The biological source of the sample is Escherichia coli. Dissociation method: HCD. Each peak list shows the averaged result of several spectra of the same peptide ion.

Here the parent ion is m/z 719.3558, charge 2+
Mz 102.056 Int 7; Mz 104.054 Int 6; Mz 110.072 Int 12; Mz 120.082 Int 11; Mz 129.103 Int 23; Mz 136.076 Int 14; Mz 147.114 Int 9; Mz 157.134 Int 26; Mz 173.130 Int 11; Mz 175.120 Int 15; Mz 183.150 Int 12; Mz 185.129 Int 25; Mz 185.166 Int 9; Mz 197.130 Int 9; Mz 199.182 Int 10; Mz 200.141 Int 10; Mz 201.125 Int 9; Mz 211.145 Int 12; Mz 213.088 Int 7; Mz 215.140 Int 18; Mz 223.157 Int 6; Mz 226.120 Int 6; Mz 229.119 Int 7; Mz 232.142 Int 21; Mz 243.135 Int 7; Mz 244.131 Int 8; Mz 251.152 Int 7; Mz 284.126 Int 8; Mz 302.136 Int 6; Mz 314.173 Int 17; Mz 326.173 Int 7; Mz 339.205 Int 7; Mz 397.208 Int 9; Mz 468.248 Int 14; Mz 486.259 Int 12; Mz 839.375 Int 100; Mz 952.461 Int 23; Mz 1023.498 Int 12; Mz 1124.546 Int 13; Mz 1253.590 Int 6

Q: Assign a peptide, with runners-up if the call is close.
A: ALETALPYMTDGR
Certainty: 99%

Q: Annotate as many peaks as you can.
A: 102.056 is immonium E, 104.054 is immonium M, 136.076 is immonium Y, 157.134 is a2, 175.120 is y1, 183.150 is internal LP-CO, 185.129 is b2, 211.145 is internal LP, 215.140 is internal LE-CO, 232.142 is y2, 243.135 is internal LE, 284.126 is internal ETA-H2O, 302.136 is internal ETA, 314.173 is b3, 397.208 is b4-H2O, 468.248 is b5-H2O, 486.259 is b5, 839.375 is y7, 952.461 is y8, 1023.498 is y9, 1124.546 is y10, 1253.590 is y11